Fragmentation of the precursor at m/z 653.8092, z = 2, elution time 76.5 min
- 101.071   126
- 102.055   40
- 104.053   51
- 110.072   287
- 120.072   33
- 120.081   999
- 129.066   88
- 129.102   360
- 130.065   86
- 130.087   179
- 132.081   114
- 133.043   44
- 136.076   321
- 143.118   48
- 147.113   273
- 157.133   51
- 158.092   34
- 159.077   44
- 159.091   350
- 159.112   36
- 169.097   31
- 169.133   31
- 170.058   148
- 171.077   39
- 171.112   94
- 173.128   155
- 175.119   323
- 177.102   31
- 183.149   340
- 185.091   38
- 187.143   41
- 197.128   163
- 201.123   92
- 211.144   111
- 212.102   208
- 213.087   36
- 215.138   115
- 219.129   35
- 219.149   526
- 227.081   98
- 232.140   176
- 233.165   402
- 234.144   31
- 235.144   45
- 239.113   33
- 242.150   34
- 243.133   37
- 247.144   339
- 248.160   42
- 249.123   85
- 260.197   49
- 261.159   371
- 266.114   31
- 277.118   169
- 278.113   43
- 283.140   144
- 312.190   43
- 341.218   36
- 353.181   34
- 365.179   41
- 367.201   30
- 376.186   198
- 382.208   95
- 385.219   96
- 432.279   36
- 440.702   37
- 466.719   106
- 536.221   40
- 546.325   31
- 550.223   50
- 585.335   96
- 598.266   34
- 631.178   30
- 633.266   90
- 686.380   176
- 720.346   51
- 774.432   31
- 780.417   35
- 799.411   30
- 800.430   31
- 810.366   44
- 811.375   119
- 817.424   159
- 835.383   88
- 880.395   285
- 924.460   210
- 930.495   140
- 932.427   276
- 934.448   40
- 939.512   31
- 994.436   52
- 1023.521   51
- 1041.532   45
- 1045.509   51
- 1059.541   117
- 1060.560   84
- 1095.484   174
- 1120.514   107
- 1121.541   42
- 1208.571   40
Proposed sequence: WGEC[+57.0215]DLNTALK (prob. 90%)
PTMs: carbamidomethylation on C4
Molecular formula: C56H87N15O19S
Error: +1.2 ppm
Explained intensity: 13%
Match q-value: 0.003
Measured neutral mass: 1305.604 Da
Termini: one end was not made by the enzyme
Residues the ladder does not order: G2-E3, D5-L6, T8-A9
Peak labels: 129.102 -> y1-H2O+, 159.091 -> Imm-W, 147.113 -> y1+, 130.087 -> y1-NH3+, 1120.514 -> y10+, 1045.509 -> y9-H2O+, 260.197 -> y2+, 133.043 -> Imm-C(cam), 934.448 -> y8+, 102.055 -> Imm-E, 432.279 -> y4+, 774.432 -> y7+, 546.325 -> y5+

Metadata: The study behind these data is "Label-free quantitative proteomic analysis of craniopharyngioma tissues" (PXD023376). Derived from Homo sapiens. Experimental condition: material: tumor tissue; clinical group: adamantinomatous craniopharyngioma. Peptides were generated by digestion with trypsin. Note that the data were acquired on Q Exactive Plus with HCD fragmentation.